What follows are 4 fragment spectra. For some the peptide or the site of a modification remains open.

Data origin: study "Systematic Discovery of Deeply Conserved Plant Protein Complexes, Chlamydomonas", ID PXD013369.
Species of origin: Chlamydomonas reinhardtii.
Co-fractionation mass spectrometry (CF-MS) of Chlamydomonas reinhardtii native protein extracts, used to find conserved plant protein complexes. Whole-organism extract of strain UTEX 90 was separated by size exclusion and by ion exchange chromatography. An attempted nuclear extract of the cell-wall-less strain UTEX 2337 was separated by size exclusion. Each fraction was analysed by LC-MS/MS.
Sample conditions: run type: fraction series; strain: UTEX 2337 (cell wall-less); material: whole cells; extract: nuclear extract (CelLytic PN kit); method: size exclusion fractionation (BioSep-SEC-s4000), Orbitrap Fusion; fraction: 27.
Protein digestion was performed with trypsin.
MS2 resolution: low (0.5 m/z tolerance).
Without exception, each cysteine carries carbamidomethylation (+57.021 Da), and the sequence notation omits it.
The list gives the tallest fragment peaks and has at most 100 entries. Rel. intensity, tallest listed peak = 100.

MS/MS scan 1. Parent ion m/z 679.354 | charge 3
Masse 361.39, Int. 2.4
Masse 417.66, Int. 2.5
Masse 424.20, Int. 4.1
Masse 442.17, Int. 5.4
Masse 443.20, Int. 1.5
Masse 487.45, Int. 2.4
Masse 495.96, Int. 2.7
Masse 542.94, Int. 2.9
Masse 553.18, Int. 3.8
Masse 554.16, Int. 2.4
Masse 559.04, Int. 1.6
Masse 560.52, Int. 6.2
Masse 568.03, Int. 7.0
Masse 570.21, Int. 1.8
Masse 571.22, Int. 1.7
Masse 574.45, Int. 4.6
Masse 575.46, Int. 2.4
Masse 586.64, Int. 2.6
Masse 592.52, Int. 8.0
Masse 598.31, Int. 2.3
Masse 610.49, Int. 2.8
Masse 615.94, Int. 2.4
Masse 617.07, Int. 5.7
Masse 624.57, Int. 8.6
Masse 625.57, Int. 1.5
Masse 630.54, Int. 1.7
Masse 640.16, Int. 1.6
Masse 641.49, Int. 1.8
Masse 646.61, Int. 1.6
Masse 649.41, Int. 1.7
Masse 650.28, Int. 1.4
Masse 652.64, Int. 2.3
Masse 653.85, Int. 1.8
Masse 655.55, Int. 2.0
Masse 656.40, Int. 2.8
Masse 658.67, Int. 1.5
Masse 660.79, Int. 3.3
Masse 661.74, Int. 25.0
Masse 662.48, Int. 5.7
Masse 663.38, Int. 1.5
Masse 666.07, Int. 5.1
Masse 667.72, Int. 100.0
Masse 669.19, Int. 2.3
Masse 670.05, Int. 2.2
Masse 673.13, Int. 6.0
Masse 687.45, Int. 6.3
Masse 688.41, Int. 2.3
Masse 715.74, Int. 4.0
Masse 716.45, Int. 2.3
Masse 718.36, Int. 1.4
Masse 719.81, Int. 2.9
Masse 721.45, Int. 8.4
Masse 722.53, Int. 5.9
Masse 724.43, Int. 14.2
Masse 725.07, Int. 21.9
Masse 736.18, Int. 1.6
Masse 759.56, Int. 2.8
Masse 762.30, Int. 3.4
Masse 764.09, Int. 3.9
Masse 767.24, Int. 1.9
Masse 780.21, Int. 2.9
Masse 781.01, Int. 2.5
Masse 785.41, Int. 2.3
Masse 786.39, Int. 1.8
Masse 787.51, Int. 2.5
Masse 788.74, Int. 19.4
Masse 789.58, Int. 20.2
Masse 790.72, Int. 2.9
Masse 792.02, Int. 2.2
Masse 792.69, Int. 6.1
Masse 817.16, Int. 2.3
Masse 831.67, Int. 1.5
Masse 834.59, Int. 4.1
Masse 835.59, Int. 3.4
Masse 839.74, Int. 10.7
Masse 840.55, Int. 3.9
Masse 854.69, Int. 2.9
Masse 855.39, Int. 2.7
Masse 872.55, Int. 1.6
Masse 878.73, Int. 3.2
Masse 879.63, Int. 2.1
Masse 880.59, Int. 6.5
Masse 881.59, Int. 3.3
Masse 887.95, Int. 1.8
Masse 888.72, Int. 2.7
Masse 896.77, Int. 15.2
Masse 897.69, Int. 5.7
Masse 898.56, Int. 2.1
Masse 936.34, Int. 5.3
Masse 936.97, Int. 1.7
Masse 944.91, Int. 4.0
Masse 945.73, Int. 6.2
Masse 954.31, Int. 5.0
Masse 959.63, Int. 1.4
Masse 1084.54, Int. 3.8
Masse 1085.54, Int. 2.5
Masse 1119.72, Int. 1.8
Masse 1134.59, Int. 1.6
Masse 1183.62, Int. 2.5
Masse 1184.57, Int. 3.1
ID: QDNTENTIEGVLFSALRK via the M+1 peak (99%)
PTMs: none; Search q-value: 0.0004; Protein match: Pseudouridine synthase I TruA alpha/beta domain-containing protein (CHLRE_02g086050v5, A0A2K3E0W3); Order not shown by the fragments: Q1-D2, T7-V11, S14-K18
Peak labels: 574.45 [y5], 721.45 [y6 +F], 834.59 [y7 +L], 667.72 [y12^2+], 724.43 [y13^2+ +N], 788.74 [y14^2+ +E], 839.74 [y15^2+ +T], 896.77 [y16^2+ +N]

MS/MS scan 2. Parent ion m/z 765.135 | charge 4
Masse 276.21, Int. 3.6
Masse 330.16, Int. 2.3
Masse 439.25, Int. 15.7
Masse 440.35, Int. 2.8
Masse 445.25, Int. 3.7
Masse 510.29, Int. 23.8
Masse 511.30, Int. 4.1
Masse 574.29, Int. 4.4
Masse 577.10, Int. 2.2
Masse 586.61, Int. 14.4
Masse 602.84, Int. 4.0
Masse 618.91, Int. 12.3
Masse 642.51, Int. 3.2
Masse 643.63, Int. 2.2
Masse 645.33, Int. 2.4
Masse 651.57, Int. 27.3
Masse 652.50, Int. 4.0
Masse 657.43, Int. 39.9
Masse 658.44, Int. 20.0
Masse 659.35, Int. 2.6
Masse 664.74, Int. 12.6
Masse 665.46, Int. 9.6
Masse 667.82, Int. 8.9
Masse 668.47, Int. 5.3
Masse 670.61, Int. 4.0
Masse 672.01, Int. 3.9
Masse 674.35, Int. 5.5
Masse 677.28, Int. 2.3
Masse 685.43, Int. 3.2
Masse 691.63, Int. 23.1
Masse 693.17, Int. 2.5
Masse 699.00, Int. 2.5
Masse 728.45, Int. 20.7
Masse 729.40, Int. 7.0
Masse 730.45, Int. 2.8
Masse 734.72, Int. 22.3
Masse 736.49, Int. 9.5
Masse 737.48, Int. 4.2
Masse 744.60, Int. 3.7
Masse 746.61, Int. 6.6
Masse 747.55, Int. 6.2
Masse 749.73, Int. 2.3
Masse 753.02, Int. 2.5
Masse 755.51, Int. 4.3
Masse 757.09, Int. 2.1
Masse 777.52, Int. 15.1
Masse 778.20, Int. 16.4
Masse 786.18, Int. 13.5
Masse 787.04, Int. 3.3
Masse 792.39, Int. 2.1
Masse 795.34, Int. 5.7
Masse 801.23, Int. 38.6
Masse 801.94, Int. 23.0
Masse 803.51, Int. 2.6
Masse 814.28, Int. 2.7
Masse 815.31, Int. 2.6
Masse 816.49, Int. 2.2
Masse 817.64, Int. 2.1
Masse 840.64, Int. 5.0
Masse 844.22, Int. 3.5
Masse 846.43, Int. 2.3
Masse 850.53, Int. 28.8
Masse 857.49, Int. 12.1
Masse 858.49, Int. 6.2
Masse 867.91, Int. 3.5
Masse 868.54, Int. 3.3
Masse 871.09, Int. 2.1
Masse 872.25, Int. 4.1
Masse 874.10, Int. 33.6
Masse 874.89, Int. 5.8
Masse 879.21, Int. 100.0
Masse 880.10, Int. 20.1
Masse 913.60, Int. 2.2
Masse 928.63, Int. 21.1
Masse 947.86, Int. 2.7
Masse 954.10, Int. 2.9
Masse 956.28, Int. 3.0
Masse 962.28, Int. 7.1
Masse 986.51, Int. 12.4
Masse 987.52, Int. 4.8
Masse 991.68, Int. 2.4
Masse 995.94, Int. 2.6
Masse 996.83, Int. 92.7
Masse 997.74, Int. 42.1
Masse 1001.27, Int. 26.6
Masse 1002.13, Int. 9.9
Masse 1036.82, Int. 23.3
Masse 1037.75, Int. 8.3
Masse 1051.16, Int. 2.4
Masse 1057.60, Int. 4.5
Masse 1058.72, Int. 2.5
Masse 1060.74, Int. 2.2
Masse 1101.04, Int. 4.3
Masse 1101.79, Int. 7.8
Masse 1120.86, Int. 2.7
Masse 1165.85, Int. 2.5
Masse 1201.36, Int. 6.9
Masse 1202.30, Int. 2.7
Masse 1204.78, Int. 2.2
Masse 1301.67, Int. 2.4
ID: TPARPQPAGN(+0.98)GRPAVVGEPFAEEAFAYTR (55%) / TPARPQ(+0.98)PAGNGRPAVVGEPFAEEAFAYTR (15%)
Peak labels (first sequence): 276.21 [y2 +TR], 439.25 [y3 +Y], 510.29 [y4 +A], 657.43 [y5 +F], 728.45 [y6 +A], 857.49 [y7 +E], 986.51 [y8 +E], 1057.60 [y9 +A], 991.68 [b10], 736.49 [b15^2+], 786.18 [b16^2+ +V], 586.61 [b18^3+ +GE], 618.91 [b19^3+ +P], 1001.27 [b20^2+ +F], 667.82 [b20^3+], 1036.82 [b21^2+ +A], 691.63 [b21^3+], 734.72 [b22^3+ +E], 801.23 [b24^3+ +EA], 850.53 [b25^3+ +F], 874.10 [b26^3+ +A], 651.57 [b13^2+ or y11^2+], 879.21 [b18^2+ or y16^2+], 440.35 [y3 isotope], 511.30 [y4 isotope], 658.44 [y5 isotope], 729.40 [y6 isotope], 987.52 [y8 isotope], 1058.72 [y9 isotope]

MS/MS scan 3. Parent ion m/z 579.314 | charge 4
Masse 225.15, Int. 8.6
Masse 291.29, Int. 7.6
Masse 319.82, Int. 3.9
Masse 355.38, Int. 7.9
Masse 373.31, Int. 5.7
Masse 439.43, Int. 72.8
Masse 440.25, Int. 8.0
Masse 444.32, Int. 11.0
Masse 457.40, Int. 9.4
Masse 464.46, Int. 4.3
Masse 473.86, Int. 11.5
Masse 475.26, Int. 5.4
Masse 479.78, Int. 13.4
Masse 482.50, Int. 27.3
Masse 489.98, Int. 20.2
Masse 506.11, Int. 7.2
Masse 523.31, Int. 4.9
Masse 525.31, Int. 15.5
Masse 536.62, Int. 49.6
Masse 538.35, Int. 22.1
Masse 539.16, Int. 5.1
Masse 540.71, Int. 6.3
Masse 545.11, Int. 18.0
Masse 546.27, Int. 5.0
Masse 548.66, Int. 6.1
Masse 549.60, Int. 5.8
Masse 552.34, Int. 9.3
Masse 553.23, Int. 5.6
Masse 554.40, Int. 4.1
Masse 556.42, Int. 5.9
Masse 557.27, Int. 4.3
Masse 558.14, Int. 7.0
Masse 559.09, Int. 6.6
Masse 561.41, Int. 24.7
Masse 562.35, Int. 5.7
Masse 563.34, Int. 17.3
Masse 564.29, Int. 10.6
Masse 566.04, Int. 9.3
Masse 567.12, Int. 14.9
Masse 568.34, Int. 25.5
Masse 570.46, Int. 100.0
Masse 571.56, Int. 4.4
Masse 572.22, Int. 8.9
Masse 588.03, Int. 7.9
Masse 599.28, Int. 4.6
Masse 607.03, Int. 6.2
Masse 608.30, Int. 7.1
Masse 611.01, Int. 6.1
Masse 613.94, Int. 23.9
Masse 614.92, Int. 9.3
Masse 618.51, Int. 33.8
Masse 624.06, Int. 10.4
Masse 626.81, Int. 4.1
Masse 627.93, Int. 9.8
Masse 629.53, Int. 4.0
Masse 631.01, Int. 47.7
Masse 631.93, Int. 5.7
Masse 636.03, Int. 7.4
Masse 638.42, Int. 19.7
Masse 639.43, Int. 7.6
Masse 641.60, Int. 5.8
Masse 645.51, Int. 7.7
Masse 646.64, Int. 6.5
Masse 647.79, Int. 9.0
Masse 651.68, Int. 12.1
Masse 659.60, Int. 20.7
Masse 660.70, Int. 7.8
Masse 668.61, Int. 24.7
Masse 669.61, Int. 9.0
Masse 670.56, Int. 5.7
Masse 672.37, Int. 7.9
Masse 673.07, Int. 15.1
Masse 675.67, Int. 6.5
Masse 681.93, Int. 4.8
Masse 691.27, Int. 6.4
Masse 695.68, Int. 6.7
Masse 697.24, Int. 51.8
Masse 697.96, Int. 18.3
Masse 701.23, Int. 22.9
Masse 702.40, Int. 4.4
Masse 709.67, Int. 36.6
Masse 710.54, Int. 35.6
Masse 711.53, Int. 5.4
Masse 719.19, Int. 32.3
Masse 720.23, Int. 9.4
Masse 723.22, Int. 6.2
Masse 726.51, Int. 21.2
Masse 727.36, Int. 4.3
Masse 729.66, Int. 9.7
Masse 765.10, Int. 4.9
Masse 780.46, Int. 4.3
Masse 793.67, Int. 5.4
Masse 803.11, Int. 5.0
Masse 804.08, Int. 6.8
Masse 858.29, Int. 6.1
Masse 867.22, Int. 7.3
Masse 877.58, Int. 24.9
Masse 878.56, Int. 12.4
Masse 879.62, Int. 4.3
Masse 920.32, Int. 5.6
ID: HSHIPRPAAATPVTPAAGHATPR via the M+1 peak (99%)
PTMs: none; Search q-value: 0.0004; Protein match: Uncharacterized protein (CHLRE_02g077401v5, A0A2K3E099); Order not shown by the fragments: H1-S2, R6-T11, P12-V13, A16-H19, T21-R23
Peak labels: 373.31 [y3 +TPR], 444.32 [y4 +A], 780.46 [y8], 877.58 [y9 +P], 439.43 [y9^2+], 489.98 [y10^2+ +T], 613.94 [y19^3+], 651.68 [y20^3+ +I], 697.24 [y21^3+ +H], 225.15 [b2 +HS], 475.26 [b4 +HI], 572.22 [b5 +P], 570.46 [b11^2+], 668.61 [b13^2+ +PV], 719.19 [b14^2+ +T], 563.34 [y5-18], 457.40 [b4-18], 561.41 [b11-18^2+], 659.60 [b13-18^2+], 638.42 [y6 or y13^2+], 709.67 [y15^2+ or y7]

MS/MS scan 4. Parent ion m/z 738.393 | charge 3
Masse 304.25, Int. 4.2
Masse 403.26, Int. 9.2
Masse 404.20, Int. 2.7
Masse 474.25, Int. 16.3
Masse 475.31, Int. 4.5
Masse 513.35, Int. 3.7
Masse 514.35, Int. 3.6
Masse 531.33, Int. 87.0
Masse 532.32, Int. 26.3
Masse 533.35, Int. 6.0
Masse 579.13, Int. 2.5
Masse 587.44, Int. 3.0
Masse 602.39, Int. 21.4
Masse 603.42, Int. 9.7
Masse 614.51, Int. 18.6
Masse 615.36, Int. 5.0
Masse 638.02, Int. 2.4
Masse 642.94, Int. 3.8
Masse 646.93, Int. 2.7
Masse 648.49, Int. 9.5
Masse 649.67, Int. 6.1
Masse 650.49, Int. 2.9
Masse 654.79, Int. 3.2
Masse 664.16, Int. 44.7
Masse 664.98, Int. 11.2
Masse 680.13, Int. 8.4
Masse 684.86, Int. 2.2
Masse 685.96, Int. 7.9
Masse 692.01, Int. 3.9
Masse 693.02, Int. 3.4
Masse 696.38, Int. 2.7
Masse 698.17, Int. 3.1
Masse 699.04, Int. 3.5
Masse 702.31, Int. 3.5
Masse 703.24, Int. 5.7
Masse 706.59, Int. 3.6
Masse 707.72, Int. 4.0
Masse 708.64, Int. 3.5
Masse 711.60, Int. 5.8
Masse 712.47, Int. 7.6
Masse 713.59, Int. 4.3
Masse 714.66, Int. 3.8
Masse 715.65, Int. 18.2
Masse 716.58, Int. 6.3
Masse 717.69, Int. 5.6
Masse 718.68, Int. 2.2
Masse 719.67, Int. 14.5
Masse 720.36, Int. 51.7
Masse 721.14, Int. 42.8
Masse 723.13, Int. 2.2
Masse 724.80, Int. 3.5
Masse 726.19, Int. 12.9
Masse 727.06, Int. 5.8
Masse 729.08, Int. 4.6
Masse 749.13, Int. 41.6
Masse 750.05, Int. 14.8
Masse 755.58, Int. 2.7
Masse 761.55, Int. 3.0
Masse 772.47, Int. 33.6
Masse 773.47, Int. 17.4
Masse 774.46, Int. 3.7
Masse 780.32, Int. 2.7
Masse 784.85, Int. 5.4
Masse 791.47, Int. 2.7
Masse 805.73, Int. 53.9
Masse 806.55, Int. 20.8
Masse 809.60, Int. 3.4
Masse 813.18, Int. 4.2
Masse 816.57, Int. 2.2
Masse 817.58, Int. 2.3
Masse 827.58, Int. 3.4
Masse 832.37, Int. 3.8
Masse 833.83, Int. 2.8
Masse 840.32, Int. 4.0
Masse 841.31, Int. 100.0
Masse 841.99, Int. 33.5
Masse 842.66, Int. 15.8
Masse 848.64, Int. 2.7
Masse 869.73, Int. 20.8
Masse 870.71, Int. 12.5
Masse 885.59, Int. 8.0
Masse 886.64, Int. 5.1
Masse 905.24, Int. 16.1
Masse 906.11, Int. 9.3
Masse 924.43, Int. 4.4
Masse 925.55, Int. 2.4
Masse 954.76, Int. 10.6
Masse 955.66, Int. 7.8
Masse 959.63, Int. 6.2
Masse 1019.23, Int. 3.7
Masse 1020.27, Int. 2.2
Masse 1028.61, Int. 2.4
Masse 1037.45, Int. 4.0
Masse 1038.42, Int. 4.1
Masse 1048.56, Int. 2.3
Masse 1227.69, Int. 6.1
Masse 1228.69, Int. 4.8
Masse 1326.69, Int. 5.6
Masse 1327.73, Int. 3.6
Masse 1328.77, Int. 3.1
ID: LADDTAGGDVLQAVLGLAGAVER via the M+2 peak (98%)
PTMs: none; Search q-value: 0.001; Protein match: UDP-glucose:glycoprotein glucosyltransferase (CHLRE_05g233303v5, A0A2K3DRT8); Order not shown by the fragments: L1-T5, G7-L11, Q12-A13, E22-R23
Peak labels: 304.25 [y2 +ER], 403.26 [y3 +V], 474.25 [y4 +A], 531.33 [y5 +G], 602.39 [y6 +A], 772.47 [y8 +GL], 885.59 [y9 +L], 813.18 [y17^2+], 848.64 [y18^2+ +A], 587.44 [b6], 1028.61 [b11], 1227.69 [b13 +QA], 614.51 [b13^2+], 1326.69 [b14 +V], 664.16 [b14^2+], 720.36 [b15^2+ +L], 749.13 [b16^2+ +G], 805.73 [b17^2+ +L], 841.31 [b18^2+ +A], 869.73 [b19^2+ +G], 905.24 [b20^2+ +A], 954.76 [b21^2+ +V], 513.35 [y5-18], 404.20 [y3 isotope], 475.31 [y4 isotope], 532.32 [y5 isotope], 603.42 [y6 isotope], 773.47 [y8 isotope], 886.64 [y9 isotope], 1228.69 [b13 isotope], 1327.73 [b14 isotope]